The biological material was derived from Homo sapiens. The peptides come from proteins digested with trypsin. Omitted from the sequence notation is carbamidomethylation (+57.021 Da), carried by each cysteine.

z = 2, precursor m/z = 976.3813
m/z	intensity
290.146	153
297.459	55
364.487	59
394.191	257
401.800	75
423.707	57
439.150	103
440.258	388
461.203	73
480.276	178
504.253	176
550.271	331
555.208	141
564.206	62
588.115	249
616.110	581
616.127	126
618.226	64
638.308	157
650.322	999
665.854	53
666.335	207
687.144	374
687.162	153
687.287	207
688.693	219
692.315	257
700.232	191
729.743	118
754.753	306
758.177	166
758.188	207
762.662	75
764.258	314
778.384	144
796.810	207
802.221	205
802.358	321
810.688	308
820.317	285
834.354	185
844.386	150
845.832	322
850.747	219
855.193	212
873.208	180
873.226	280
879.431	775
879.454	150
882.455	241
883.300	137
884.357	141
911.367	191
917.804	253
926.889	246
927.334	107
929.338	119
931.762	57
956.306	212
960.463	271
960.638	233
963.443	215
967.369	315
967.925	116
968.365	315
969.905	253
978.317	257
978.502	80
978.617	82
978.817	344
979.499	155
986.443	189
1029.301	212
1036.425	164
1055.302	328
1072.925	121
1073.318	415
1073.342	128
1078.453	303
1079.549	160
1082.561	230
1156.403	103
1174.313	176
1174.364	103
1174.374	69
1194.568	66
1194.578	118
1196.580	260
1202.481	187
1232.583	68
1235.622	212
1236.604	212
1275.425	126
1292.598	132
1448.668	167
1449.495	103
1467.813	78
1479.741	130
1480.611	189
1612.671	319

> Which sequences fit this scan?
Y(ph)Y(ph)EAADTVTQFDNVR
Certainty: 99%

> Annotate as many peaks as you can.
a(3)+ 588.115 | b(3)+ 616.110 | y(5)+ 650.322 | b(4)+ 687.144 | b(5)+ 758.188 | y(6)+ 778.384 | b(6)-H2O+ 855.193 | b(6)+ 873.208 | y(7)+ 879.431 | precursor-H2O++ 967.369 | y(8)+ 978.502 | b(8)-H2O+ 1055.302 | b(8)+ 1073.318 | y(9)+ 1079.549 | b(9)+ 1174.374 | y(10)+ 1194.578 | y(13)-NH3+ 1448.668 | b(11)+ 1449.495

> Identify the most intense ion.
m/z: 650.322 | Ion: y(5)+ | Description: the last 5 residues (FDNVR), charge 1+

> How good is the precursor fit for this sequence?
The deviation from the calculated m/z of 976.3792 is +2.2 ppm.

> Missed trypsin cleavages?
Count: 0.